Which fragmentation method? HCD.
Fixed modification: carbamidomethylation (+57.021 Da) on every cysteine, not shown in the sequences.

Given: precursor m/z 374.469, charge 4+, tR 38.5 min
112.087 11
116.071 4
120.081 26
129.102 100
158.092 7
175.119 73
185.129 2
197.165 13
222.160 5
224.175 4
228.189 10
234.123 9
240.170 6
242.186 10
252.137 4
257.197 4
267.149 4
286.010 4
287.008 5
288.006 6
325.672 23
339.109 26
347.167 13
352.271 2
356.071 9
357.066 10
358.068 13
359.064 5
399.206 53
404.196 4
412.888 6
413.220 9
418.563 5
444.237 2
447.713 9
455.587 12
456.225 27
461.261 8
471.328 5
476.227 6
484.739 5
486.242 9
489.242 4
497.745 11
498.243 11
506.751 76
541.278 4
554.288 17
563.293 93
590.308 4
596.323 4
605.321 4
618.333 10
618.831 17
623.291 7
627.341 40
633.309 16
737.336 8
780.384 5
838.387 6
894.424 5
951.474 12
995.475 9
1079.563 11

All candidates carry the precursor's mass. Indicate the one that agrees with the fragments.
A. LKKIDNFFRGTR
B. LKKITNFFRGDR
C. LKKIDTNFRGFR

LKKITNFFRGDR, labeled B.

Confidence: near certain, 99%
Peak annotations:
mz,ion
563.293,y9++
506.751,y8++
175.119,y1
399.206,y6++
627.341,y10++
456.225,y7++
120.081,imm F
325.672,y5++
618.831,y10-NH3++
554.288,y9-H2O++
633.309,y5-NH3
347.167,y3
498.243,y8-NH3++
112.087,imm R-NH3
497.745,y8-H2O++
242.186,b2
618.333,y10-H2O++
995.475,y8-NH3
447.713,y7-NH3++
486.242,y4-NH3
461.261,y11+++
158.092,y1-NH3
476.227,internal-FRGD
894.424,y7-NH3
471.328,internal-KKIT
418.563,y10+++
780.384,y6-NH3
224.175,b2-H2O
252.137,y4++
257.197,internal-KK
352.271,b3-H2O